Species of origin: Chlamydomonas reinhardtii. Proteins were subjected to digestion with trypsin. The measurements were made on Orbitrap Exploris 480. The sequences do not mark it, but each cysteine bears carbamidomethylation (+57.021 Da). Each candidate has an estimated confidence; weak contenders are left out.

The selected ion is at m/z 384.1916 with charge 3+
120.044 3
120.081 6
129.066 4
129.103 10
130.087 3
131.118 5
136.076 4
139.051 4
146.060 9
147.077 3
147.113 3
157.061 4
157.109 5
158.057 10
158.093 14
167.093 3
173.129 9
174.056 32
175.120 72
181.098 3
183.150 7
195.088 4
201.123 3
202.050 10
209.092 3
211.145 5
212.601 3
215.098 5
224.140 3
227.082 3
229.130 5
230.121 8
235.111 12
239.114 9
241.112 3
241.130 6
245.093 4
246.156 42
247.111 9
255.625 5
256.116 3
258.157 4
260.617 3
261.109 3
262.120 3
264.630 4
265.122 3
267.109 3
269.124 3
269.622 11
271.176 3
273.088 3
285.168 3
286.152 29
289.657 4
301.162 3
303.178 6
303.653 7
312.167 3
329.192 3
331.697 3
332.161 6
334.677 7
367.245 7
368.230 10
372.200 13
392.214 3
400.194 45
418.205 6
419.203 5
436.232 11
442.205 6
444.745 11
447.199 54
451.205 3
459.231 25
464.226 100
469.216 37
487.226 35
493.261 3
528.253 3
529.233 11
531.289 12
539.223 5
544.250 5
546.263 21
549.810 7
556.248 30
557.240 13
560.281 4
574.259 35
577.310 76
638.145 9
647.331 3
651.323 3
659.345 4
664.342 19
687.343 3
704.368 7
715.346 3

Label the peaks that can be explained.
y3	464.226
y4	577.310
y1	175.120
y3-NH3	447.199
b3	400.194
y2	246.156
b4-H2O	469.216
b5	574.259
b4	487.226
b5-H2O	556.248
b2	286.152
a4	459.231
a5	546.263
y5	664.342
y1-NH3	158.093
a3	372.200
b4-H2O²⁺	235.111
int. SL-CO	173.129
y8³⁺	332.161
y2-NH3	229.130
y1-H2O	157.109
a6	659.345
a2	258.157
y4-NH3	560.281
b6	687.343
b2-NH3	269.124
int. SL	201.123

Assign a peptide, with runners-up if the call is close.
RENSSLW[+31.9898]AR (probable, 90%)